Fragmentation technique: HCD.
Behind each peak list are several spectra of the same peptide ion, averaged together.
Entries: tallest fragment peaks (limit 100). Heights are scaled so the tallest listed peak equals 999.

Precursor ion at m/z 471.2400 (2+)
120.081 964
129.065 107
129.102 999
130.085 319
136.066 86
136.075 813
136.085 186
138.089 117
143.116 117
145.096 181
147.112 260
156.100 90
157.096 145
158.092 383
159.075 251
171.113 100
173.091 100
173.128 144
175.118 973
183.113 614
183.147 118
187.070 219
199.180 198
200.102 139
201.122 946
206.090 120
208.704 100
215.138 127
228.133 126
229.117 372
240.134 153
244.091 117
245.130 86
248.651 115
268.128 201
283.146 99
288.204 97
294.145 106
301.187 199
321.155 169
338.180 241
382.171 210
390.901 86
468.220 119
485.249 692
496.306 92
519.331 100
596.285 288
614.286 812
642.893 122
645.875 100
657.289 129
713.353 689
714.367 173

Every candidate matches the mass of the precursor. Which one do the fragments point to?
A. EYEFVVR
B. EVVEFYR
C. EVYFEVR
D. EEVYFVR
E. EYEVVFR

The answer is EVVEFYR, option B. b and y ions matched: 1 for A, 6 for B, 3 for C, 1 for D and 1 for E.

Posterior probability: 99%
Interpreted peaks: 120.081 [F immonium]; 136.075 [Y immonium]; 158.092 [y1-NH3]; 175.118 [y1]; 201.122 [a2]; 229.117 [b2]; 321.155 [y2-NH3]; 338.180 [y2]; 468.220 [y3-NH3]; 485.249 [y3]; 596.285 [y4-H2O]; 614.286 [y4]; 713.353 [y5]; 714.367 [y5 13C]